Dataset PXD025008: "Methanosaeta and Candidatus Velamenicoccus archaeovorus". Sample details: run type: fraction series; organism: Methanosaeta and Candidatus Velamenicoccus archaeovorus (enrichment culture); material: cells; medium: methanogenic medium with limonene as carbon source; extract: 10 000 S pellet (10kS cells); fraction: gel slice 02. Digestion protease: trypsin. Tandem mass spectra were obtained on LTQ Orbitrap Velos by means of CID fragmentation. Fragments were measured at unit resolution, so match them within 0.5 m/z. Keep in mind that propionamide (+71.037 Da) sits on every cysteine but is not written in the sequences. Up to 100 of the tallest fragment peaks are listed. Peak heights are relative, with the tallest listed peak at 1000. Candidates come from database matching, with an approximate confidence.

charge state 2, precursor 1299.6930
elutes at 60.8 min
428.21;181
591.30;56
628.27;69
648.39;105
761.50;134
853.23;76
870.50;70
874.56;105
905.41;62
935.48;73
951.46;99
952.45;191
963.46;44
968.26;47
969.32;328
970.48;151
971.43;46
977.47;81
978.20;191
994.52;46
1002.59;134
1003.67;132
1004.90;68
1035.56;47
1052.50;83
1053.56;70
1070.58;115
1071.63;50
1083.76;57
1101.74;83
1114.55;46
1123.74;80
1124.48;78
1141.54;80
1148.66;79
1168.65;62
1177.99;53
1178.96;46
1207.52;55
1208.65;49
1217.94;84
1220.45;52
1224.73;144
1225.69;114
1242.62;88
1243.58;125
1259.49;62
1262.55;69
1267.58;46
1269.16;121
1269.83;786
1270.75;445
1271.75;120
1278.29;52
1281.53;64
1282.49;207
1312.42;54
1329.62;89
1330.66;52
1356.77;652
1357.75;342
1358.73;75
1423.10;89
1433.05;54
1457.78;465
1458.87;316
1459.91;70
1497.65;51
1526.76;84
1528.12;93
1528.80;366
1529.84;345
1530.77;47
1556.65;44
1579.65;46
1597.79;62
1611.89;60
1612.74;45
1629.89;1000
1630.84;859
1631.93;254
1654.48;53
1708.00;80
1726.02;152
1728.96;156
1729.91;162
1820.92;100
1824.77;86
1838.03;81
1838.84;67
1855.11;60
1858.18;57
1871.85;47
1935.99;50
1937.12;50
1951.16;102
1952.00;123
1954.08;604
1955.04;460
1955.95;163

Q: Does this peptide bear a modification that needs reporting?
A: None.

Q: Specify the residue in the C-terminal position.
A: It is lysine (K).

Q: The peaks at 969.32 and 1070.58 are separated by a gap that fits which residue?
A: Gap: 101.26 | Match: threonine (T) | Residue mass: 101.05

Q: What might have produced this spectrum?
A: ITDNSNPQVTATSPAVQILGYPAIK
Est. probability: 99%
Could also be: -

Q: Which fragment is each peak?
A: y4 428.21; y5 591.30; y6 648.39; y7 761.50; y8 874.56; y9 1002.59; y10 1101.74; y12 1269.83; y13 1356.77; y14 1457.78; y15 1528.80; y16 1629.89; y17 1728.96; y19 1954.08; y19^2+ 977.47; y24^2+ 1243.58; b8 870.50; b9 969.32; b10 1070.58; b11 1141.54; b12 1242.62; b13 1329.62; b15 1497.65; b18 1838.03; y16-H2O 1611.89; y19-H2O 1935.99; b6-NH3 628.27; b8-NH3 853.23; b9-H2O 951.46; b9-NH3 952.45; b10-H2O 1052.50; b11-NH3 1124.48; b16-NH3 1579.65; b18-NH3 1820.92; b9 M+1 970.48; b10 M+1 1071.63; y12 M+1 1270.75; b13 M+1 1330.66; y13 M+1 1357.75; y14 M+1 1458.87; y15 M+1 1529.84; y16-H2O M+1 1612.74; y16 M+1 1630.84; y17 M+1 1729.91; b18 M+1 1838.84; y19 M+1 1955.04

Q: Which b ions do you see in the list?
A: b8, b9, b10, b11, b12, b13, b15 and b18.

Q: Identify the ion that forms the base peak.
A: At m/z 1629.89: y16, corresponding to the last 16 residues (TATSPAVQILGYPAIK), charge 1+.

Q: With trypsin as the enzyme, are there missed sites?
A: There are none.

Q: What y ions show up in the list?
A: y4, y5, y6, y7, y8, y9, y10, y12, y13, y14, y15, y16, y17, y19 and y24.